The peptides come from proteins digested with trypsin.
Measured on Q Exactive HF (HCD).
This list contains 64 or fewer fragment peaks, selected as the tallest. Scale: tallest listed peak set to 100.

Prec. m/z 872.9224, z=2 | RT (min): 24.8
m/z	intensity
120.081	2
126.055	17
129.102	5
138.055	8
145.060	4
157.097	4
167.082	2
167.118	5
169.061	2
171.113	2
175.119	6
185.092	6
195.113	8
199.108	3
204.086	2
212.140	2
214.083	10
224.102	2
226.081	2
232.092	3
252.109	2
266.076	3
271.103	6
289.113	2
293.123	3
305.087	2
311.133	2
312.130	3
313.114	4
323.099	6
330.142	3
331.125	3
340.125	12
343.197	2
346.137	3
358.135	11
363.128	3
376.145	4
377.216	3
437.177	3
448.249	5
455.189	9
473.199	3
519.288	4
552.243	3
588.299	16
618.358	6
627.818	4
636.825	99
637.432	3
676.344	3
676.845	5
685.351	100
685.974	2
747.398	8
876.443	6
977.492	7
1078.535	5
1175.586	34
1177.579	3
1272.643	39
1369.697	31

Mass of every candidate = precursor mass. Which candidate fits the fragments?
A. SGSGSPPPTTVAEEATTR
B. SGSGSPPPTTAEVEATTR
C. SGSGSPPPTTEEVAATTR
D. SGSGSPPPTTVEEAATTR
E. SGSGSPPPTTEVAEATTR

C, i.e. SGSGSPPPTTEEVAATTR. Tally of matched b and y ions: 17 for A, 17 for B, 20 for C, 18 for D and 18 for E.

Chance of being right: 99%
Peak assignments:
b2 145.06
SP-CO internal 157.10
SP-H2O internal 167.08
PP-CO internal 167.12
VA internal 171.11
y1 175.12
SP internal 185.09
PP internal 195.11
PT internal 199.11
b3-H2O 214.08
b3 232.09
b4-H2O 271.10
b4 289.11
VAAT internal 343.20
b5-H2O 358.14
b5 376.15
y3 377.22
y4 448.25
b6-H2O 455.19
b6 473.20
y5 519.29
b7-H2O 552.24
y11++ 588.30
y6 618.36
y12-H2O++ 627.82
y12++ 636.83
y13-H2O++ 676.34
y13-NH3++ 676.85
y13++ 685.35
y7 747.40
y8 876.44
y9 977.49
y10 1078.54
y11 1175.59
y12 1272.64
y13 1369.70